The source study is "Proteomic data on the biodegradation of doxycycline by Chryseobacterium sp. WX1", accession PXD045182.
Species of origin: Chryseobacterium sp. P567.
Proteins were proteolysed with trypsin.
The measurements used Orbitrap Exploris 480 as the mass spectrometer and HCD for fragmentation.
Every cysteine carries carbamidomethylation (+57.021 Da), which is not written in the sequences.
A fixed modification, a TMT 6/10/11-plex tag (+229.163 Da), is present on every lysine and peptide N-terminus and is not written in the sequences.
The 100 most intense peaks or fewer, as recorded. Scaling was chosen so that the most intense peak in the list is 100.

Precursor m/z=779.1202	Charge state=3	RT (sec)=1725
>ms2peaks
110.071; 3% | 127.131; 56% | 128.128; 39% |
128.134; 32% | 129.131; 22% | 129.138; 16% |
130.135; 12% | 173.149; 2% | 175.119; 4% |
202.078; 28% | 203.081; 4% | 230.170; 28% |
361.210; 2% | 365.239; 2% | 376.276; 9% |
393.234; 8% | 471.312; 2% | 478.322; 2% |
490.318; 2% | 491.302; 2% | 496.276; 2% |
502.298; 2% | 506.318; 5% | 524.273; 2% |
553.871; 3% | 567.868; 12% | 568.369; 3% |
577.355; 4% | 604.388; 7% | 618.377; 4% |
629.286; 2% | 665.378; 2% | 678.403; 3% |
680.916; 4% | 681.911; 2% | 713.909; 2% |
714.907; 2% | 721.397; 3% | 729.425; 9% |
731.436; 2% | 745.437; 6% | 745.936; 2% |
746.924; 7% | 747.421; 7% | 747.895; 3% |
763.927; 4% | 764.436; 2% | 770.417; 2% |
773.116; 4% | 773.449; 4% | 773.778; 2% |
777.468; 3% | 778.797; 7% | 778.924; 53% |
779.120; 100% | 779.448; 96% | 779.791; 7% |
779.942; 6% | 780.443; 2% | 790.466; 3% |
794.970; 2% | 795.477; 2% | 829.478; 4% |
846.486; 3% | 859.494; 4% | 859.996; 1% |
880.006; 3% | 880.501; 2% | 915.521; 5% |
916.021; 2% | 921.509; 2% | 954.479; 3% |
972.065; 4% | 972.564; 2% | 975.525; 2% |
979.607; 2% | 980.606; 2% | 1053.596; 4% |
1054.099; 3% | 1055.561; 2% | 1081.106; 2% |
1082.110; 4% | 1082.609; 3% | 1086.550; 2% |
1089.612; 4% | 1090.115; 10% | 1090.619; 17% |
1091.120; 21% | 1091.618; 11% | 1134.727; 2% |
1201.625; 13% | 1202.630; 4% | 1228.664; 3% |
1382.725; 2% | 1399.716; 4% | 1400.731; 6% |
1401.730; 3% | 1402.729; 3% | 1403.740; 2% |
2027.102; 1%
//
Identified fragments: 376.276 y1 +K, 490.318 y2 +N, 618.377 y3 +Q, 747.421 y4 +E, 846.486 y5 +V, 975.525 y6 +E, 1201.625 y8 +PE, 829.478 y10^2 +VK, 880.006 y11^2 +T, 915.521 y12^2 +A, 972.065 y13^2 +I, 393.234 b1 +Y, 506.318 b2 +I, 577.355 b3 +A, 678.403 b4 +T, 777.468 b5 +V, 1134.727 b6 +K, 567.868 b6^2, 680.916 b8^2 +PE, 745.437 b9^2 +E, 794.970 b10^2 +V, 859.494 b11^2 +E, 365.239 a1, 478.322 a2, 773.116 precursor-H2O^3, 779.120 precursor^3, 230.170 tag ion, 127.131 tag reporter, 128.128 tag reporter, 128.134 tag reporter, 129.131 tag reporter, 129.138 tag reporter, 130.135 tag reporter, 568.369 b6^2+i, 745.936 b9^2+i, 773.449 precursor-H2O^3+i, 773.778 precursor-H2O^3+2i, 779.448 precursor^3+i, 795.477 b10^2+i, 859.996 b11^2+i, 880.501 y11^2+i, 916.021 y12^2+i, 972.564 y13^2+i, 1202.630 y8+i
Putative IDs:
- YIATVKPEEVEQNK (prob. 0.99)
Elemental formula: C97[13C]12H178N21[15N]3O31 | Calculated monoisotopic mass: 2334.3403 Da | Precursor error: -0.7 ppm | Share of listed intensity explained: 65% | Bonds covered: 12 of 13 | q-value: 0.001 | Measured neutral mass: 2334.339 Da | Order not shown by the fragments: P7-E8